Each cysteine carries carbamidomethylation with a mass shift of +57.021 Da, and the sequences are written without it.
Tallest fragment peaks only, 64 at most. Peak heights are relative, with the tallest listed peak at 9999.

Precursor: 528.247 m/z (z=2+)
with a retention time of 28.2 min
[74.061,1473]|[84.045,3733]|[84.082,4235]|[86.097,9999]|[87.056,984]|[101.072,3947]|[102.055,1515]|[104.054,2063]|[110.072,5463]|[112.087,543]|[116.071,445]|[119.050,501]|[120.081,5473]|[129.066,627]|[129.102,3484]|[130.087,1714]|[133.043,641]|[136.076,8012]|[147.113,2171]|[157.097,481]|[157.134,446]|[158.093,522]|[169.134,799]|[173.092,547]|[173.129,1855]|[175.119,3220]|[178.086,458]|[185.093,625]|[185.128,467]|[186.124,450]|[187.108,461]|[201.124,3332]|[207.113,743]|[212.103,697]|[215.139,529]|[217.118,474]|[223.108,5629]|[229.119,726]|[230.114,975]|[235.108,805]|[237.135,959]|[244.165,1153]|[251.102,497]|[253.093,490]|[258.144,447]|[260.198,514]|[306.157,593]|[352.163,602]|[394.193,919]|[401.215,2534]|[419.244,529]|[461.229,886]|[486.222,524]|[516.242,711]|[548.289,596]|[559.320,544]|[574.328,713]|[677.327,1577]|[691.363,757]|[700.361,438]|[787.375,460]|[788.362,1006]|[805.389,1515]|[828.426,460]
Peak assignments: 84.045 [E-18 immonium], 86.097 [L/I immonium], 101.072 [Q immonium], 102.055 [E immonium], 104.054 [M immonium], 112.087 [R-17 immonium], 136.076 [Y immonium], 158.093 [y1-17], 175.119 [y1], 223.108 [a2], 251.102 [b2], 306.157 [y2], 394.193 [y6-18^2], 419.244 [y3], 548.289 [y4], 677.327 [y5], 787.375 [y6-18], 788.362 [y6-17], 805.389 [y6]
Call: SYQEELMR, almost certain
Mods: none
Monoisotopic mass: 1054.4753 Da
Intensity explained: 47%
Bonds covered: 6 of 7
Measured neutral mass: 1054.479 Da
Residues the ladder does not order: S1-Y2

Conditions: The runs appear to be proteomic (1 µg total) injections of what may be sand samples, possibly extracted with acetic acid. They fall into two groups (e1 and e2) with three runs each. enzyme=trypsin. MS/MS fragmentation: HCD.